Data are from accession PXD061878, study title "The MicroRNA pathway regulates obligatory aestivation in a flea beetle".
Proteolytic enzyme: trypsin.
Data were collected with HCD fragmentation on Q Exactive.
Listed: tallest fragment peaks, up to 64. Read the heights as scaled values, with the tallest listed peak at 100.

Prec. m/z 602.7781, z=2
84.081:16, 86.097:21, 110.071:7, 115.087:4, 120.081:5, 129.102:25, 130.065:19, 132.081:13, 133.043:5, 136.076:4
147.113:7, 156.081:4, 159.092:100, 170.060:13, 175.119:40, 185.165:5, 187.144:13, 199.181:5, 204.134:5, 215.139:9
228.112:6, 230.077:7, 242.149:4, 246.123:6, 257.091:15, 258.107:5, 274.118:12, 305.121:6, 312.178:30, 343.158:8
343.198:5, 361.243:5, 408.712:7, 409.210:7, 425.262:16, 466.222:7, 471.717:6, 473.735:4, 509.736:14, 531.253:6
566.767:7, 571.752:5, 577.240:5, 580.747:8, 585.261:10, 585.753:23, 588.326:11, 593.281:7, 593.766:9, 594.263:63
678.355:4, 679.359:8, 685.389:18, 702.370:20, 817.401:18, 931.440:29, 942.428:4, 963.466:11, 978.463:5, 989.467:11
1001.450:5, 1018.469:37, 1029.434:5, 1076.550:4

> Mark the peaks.
| m/z | ion |
|---|---|
| 175.119 | y1+ |
| 312.178 | y2+ |
| 425.262 | y3+ |
| 588.326 | y4+ |
| 702.370 | y5+ |
| 817.401 | y6+ |
| 931.440 | y7+ |
| 466.222 | y7++ |
| 1018.469 | y8+ |
| 509.736 | y8++ |
| 274.118 | b2+ |
| 1001.450 | y8-NH3+ |
| 246.123 | a2+ |
| 594.263 | prec-NH3++ |
| 230.077 | int ND |
| 86.097 | imm L/I |
| 110.071 | imm H |
| 136.076 | imm Y |
| 159.092 | imm W |

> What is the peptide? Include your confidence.
WSNDNYIHR
Confidence in the match: 99%

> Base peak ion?
The annotation at m/z 159.092 is imm W, which stands for the immonium ion of tryptophan.

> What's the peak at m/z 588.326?
What appears at m/z 588.326 is y4+, namely the last 4 residues (YIHR), charge 1+.

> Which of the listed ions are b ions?
b2.